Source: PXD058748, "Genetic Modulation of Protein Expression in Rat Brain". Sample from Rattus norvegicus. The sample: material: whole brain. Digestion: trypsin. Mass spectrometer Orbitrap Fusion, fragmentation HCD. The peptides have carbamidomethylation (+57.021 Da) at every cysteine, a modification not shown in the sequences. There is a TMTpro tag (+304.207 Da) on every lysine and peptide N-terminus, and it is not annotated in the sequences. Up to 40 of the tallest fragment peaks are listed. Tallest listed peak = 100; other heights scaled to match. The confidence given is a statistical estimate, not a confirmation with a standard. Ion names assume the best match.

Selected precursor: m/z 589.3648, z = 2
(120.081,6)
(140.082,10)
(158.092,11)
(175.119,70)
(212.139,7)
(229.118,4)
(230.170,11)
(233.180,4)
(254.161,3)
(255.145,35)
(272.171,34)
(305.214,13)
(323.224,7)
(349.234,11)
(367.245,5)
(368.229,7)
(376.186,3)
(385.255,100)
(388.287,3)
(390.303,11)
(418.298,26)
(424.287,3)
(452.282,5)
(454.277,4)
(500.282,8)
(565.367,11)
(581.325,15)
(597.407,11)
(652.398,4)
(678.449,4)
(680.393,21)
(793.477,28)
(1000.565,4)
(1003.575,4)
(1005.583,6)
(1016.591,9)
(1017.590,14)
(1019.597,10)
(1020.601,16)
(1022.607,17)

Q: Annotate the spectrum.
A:
- 385.255: y(3)
- 175.119: y(1)
- 255.145: y(2)-NH3
- 272.171: y(2)
- 793.477: b(4)
- 680.393: b(3)
- 581.325: b(2)
- 305.214: cleaved tag
- 597.407: y(5)
- 158.092: y(1)-NH3
- 368.229: y(3)-NH3
- 120.081: imm. F
- 367.245: y(3)-H2O
- 452.282: b(1)
- 652.398: a(3)
- 229.118: int EV
- 424.287: a(1)
- 254.161: y(2)-H2O

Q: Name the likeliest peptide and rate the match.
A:
- FEVILPR (confident)

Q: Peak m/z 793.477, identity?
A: m/z 793.477 = b(4); the first 4 residues (FEVI), charge 1+.

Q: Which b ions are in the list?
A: b1, b2, b3 and b4.

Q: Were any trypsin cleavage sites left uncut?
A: No site was missed.